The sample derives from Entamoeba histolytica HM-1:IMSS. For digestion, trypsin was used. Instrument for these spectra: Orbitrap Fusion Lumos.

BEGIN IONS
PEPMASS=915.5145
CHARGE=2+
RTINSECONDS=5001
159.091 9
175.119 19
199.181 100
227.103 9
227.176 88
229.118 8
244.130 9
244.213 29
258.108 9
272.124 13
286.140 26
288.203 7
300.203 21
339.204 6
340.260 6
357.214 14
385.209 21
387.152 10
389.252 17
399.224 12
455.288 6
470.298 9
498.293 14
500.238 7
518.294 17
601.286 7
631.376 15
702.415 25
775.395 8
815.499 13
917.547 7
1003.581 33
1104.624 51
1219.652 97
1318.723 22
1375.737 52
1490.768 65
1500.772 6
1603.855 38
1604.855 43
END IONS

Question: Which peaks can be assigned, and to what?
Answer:
ion	m/z
y1	175.119
y2	288.203
y3	389.252
y4	518.294
y5	631.376
y6	702.415
y7	815.499
y9	1003.581
y10	1104.624
y11	1219.652
y12	1318.723
y13	1375.737
y14	1490.768
y15	1603.855
b2	227.176
b3	340.260
b4	455.288
a2	199.181
int(ID)	229.118
int(DGV)	272.124
int(IDG)	286.140
int(IDGV)	385.209
int(DGVD)	387.152
int(IIDG)	399.224
y15 iso1	1604.855

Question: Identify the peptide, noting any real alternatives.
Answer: IIIDGVDTSTLALETLR
Match probability: 99%
Other contenders: none

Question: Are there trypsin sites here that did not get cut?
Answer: It has none.

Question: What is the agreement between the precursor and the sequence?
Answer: Theoretical m/z 915.5146; mass error -0.1 ppm.

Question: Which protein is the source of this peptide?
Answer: Multidrug resistance protein, putative (EHI_100320, C4M0V2), residues 1382 to 1398.

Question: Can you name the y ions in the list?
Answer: y1, y2, y3, y4, y5, y6, y7, y9, y10, y11, y12, y13, y14 and y15.